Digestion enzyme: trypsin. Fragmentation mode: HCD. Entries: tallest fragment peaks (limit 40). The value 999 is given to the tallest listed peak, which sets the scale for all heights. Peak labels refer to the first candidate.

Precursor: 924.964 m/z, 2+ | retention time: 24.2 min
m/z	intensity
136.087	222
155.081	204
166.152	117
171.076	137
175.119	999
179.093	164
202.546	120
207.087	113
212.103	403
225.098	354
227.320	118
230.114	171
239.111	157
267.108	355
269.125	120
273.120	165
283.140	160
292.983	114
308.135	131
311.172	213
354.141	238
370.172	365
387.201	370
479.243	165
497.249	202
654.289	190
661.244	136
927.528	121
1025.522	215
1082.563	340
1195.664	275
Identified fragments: 155.081 [b2-18] | 175.119 [y1] | 207.087 [int(SH-18)] | 212.103 [int(PN)] | 225.098 [int(SH)] | 230.114 [int(TQ)] | 267.108 [int(HE)] | 269.125 [int(GPN)] | 273.120 [y2-17] | 283.140 [b3-18] | 311.172 [int(PNV)] | 354.141 [int(SHE)] | 370.172 [b4-18] | 387.201 [y3] | 654.289 [b6] | 1025.522 [y9] | 1082.563 [y10] | 1195.664 [y11]
Proposed sequence: ATQSHELGPNVQSLPDR
Assignment confidence: 0.90
PTMs: none
Monoisotopic mass: 1847.9126 Da
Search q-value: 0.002